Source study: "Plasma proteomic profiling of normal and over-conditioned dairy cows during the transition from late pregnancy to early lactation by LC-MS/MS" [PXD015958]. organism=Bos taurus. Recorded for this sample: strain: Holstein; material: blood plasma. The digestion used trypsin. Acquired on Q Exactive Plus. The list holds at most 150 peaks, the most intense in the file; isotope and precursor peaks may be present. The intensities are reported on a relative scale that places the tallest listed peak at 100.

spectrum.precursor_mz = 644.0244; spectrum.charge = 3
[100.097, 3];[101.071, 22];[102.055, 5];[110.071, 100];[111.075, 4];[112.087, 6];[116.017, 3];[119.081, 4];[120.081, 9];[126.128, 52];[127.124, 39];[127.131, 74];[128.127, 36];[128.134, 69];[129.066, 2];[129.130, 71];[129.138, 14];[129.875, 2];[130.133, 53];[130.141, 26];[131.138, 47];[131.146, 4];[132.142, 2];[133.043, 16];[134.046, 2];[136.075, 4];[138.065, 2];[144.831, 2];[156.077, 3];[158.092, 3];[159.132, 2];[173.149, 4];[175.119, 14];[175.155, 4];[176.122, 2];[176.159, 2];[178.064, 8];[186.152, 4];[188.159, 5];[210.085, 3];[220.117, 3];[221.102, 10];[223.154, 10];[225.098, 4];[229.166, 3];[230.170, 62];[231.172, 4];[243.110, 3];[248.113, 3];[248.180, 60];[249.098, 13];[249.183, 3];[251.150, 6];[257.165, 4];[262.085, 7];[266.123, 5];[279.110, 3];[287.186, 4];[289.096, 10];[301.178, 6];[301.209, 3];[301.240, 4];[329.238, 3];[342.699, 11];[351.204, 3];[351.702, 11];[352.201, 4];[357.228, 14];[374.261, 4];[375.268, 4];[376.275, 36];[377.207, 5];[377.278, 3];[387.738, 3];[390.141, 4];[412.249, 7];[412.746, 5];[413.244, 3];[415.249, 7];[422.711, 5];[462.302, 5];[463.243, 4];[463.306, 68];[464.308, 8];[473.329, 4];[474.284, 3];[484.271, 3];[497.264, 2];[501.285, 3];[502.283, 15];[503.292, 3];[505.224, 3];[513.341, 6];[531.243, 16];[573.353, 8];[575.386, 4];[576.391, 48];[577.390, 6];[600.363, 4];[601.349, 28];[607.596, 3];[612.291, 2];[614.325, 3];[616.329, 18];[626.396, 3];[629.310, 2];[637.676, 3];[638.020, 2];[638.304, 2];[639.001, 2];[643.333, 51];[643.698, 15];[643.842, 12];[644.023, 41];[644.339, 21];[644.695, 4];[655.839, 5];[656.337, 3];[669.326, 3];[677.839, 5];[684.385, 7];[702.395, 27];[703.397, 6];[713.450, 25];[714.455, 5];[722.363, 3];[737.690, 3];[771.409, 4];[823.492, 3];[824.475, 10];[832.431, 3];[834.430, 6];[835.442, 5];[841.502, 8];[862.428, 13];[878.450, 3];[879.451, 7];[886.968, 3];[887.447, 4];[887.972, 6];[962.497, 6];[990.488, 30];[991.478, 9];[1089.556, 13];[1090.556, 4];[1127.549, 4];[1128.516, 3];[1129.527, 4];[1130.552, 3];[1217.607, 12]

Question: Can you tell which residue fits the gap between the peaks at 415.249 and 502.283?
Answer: They sit 87.034 apart, and that matches serine (S) (residue mass 87.032).

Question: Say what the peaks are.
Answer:
110.071 imm(H)
127.131 reporter ion
129.130 reporter ion
128.134 reporter ion
463.306 y(2)
230.170 whole tag
130.133 reporter ion
126.128 reporter ion
576.391 y(3)
131.138 reporter ion
644.023 prec^3
127.124 reporter ion
128.127 reporter ion
376.275 y(1)
990.488 b(7)
601.349 b(4)
702.395 b(5)
130.141 reporter ion
713.450 y(4)
101.071 imm(Q)
133.043 imm(C(cam))
502.283 b(3)
357.228 y(4)^2
129.138 reporter ion
862.428 b(6)
1089.556 b(8)
1217.607 b(9)
223.154 y(2)-H2O^2
289.096 internal C(+57.02)Q
824.475 y(5)-NH3
841.502 y(5)
573.353 a(4)
464.308 y(2) M+1
415.249 b(2)
684.385 b(5)-H2O
262.085 internal TC(+57.02)
412.249 y(5)-H2O^2
703.397 b(5) M+1
834.430 a(6)
577.390 y(3) M+1
251.150 internal HL
962.497 a(7)
412.746 y(5)-NH3^2
677.839 b(10)^2
714.455 y(4) M+1
266.123 internal QH
390.141 internal TC(+57.02)Q
231.172 whole tag M+1
1090.556 b(8) M+1
111.075 imm(H) M+1
131.146 reporter ion
377.278 y(1) M+1
823.492 y(5)-H2O
669.326 b(10)-NH3^2
413.244 y(5)-NH3^2 M+1
474.284 a(3)
484.271 b(3)-H2O
638.020 prec-H2O^3
132.142 reporter ion M+1
134.046 imm(C(cam)) M+1

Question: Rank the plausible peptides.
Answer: (+229.16)-GQSVTC(+57.02)QVQHLSK(+229.16) (prob. 99%)